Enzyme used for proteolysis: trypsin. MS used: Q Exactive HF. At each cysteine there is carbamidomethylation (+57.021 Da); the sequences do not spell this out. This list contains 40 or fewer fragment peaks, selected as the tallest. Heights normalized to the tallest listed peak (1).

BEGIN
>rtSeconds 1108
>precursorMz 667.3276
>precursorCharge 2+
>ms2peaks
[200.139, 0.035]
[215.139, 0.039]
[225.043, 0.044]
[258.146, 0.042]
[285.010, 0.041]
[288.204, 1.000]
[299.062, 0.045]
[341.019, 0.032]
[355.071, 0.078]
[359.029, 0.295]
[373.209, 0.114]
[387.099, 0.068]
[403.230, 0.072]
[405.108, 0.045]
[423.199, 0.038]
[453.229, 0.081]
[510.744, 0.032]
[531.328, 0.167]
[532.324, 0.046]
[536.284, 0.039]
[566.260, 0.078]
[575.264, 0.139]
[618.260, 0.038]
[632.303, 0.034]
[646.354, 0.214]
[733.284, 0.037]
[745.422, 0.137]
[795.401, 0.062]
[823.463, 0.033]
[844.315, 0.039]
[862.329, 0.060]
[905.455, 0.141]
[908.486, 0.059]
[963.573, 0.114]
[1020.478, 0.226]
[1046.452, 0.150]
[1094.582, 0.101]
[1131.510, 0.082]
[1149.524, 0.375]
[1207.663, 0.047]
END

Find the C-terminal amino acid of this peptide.
The residue is arginine (R).

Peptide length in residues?
Its length is 11 residues.

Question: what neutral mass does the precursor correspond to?
1332.641 Da, where the mass equals 2 times (m/z − 1.00728).

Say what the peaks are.
288.204,y(2)
373.209,y(6) 2+
387.099,internal EDC-H2O
403.230,y(3)
405.108,internal EDC
453.229,y(7) 2+
510.744,y(8) 2+
531.328,y(4)
566.260,y(9)-H2O 2+
575.264,y(9) 2+
646.354,y(5)
745.422,y(6)
905.455,y(7)
1020.478,y(8)
1046.452,b(9)
1131.510,y(9)-H2O
1149.524,y(9)

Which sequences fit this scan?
{"AIEDCVDKDIR": "near certain, 99%"}

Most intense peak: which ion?
m/z 288.204 is assigned as y(2), that is, the last 2 residues (IR), charge 1+.

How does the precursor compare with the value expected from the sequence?
Using the theoretical m/z of 667.3245, one obtains an error of +4.7 ppm.

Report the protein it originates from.
Odorant-binding protein (OBP7, A0A6G6C234), residues 106 to 116 (not unique: other genes encoding it, 1).

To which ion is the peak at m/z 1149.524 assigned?
The identity of the m/z 1149.524 peak is y(9): the last 9 residues (EDCVDKDIR), charge 1+.